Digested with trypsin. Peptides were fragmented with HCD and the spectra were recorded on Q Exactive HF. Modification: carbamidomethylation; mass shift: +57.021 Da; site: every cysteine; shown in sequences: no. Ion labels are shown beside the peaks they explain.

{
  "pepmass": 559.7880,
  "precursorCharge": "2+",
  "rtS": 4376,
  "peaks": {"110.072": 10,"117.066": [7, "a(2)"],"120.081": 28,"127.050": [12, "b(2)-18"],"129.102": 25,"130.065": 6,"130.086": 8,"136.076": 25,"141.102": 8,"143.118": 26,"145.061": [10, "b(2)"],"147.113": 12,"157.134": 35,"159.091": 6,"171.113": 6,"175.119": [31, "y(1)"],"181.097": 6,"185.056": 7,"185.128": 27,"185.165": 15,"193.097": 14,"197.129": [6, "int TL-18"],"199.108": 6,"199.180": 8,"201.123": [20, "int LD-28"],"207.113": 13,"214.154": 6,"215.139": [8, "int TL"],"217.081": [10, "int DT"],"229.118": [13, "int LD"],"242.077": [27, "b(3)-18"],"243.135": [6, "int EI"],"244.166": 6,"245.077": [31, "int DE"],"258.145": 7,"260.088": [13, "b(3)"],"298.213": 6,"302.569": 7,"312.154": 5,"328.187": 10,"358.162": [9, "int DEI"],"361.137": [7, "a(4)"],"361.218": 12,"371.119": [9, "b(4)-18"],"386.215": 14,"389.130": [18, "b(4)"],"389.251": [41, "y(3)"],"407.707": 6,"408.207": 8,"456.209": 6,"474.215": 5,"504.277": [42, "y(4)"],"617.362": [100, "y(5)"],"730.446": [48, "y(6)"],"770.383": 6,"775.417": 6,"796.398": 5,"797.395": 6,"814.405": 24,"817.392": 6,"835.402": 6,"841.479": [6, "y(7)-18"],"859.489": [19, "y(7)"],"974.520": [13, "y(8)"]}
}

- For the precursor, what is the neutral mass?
  1117.561 Da, the result of (m/z minus 1.00728) times 2.

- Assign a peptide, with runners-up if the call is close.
  GSDEILDTLR (confidence 99%)

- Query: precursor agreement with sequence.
  The m/z calculates to 559.7880, so the error is -0.1 ppm.

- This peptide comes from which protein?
  Chromo domain-containing protein (GEV33_003159, A0A8J6HQ97), residues 138 to 147.

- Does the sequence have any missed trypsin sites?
  No missed cleavages.